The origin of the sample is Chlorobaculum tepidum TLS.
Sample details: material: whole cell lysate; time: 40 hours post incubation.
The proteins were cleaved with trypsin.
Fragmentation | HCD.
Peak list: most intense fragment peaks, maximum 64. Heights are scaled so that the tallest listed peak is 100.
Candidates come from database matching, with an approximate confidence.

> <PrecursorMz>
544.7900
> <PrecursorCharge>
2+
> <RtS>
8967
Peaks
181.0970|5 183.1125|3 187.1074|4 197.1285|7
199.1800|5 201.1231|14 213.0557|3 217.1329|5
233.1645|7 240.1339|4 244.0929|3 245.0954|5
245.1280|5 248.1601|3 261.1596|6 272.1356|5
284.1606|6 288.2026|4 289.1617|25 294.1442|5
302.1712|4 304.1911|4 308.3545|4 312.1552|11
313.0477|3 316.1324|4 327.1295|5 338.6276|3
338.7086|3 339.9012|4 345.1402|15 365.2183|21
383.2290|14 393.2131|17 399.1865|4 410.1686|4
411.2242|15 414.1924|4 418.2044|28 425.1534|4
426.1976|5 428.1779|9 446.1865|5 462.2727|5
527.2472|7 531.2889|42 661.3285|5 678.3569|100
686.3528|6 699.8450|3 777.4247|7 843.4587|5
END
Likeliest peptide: (pyro)-QLSVFLENR, probability 99%
Error: -0.7 ppm
Share of listed intensity explained: 66%
Bond coverage: 5 of 8
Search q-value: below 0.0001
Taxon: Chlorobaculum tepidum
Precursor neutral mass: 1087.565 Da
Residues the ladder does not order: Q1-S3, N8-R9
Peak labels:
183.1125: int LS-H2O
187.1074: int SV
197.1285: a2
201.1231: int LS
233.1645: int FL-CO
244.0929: int EN
261.1596: int FL
272.1356: y2-NH3
284.1606: a3
289.1617: y2
294.1442: b3-H2O
312.1552: b3
383.2290: a4
393.2131: b4-H2O
411.2242: b4
418.2044: y3
531.2889: y4
661.3285: y5-NH3
678.3569: y5
777.4247: y6